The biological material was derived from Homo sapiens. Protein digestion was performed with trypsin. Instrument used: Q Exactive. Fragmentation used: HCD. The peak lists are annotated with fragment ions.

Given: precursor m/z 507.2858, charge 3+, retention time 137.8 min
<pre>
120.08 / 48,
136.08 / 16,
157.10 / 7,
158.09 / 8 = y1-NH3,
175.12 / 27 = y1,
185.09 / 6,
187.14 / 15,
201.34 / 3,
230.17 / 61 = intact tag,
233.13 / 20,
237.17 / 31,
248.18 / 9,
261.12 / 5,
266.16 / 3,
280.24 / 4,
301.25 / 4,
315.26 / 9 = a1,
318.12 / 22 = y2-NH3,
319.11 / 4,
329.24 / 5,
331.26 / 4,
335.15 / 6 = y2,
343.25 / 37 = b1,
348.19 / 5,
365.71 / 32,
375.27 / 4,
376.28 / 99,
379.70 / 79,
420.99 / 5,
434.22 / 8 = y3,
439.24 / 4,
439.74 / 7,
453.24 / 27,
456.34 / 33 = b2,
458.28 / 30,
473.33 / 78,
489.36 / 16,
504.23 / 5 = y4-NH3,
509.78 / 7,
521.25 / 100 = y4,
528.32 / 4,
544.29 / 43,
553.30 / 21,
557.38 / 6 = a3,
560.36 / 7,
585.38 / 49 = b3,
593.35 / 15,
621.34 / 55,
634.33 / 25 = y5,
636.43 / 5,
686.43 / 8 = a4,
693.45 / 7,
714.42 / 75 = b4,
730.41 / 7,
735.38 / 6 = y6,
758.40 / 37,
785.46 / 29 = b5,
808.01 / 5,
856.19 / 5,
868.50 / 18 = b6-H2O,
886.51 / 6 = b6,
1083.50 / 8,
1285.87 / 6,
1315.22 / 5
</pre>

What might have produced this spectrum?
[TMT6plex]-LLEEATISVC[Carbamidomethyl]R
Probability: 90%

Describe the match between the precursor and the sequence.
That is an error of +5.1 ppm, since the calculated m/z is 507.2832.